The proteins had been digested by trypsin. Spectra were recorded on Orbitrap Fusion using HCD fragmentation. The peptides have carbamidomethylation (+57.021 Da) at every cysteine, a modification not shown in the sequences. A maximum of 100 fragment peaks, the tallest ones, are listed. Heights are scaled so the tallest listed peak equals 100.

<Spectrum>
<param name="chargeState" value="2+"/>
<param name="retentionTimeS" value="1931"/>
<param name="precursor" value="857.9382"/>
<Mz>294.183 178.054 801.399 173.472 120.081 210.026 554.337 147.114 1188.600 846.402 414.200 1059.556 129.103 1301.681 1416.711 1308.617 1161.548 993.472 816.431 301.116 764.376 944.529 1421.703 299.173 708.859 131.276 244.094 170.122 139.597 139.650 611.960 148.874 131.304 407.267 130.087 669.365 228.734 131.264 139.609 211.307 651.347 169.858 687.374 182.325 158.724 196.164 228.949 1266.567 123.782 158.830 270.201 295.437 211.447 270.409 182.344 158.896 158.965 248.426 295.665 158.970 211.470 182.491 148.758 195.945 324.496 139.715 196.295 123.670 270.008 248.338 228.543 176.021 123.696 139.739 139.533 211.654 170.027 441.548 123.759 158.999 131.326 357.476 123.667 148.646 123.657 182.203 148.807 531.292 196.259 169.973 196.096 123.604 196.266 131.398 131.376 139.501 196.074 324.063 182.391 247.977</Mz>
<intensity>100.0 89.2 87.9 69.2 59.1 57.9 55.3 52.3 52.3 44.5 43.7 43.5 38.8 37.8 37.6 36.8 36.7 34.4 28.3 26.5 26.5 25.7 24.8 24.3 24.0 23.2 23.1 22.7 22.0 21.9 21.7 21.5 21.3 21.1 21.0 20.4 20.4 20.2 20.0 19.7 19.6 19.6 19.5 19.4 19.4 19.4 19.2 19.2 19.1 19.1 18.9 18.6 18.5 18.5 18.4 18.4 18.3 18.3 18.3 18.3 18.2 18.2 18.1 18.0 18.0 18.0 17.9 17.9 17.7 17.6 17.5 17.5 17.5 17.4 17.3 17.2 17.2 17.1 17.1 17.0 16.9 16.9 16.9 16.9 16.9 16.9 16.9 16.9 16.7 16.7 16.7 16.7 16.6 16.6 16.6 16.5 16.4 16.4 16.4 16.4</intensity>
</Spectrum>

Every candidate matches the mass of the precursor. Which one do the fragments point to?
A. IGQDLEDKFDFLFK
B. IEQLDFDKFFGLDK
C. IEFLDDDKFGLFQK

A, IGQDLEDKFDFLFK.

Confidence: confident
Interpreted peaks:
- 120.081: imm. F
- 129.103: y1-H2O
- 130.087: y1-NH3
- 147.114: y1
- 294.183: y2
- 299.173: b3
- 301.116: int GQD
- 407.267: y3
- 414.200: b4
- 554.337: y4
- 651.347: y10²⁺
- 669.365: y5
- 708.859: y11²⁺
- 764.376: y12-NH3²⁺
- 801.399: y13²⁺
- 816.431: y6
- 944.529: y7
- 1059.556: y8
- 1161.548: b10
- 1188.600: y9
- 1301.681: y10
- 1308.617: b11
- 1416.711: y11
- 1421.703: b12
Another precursor seems to contribute: FVNEEFSPEILGSEFGEEGEGLR (3+), giving y5 531.292, y8 846.402, y9 993.472, y12 1266.567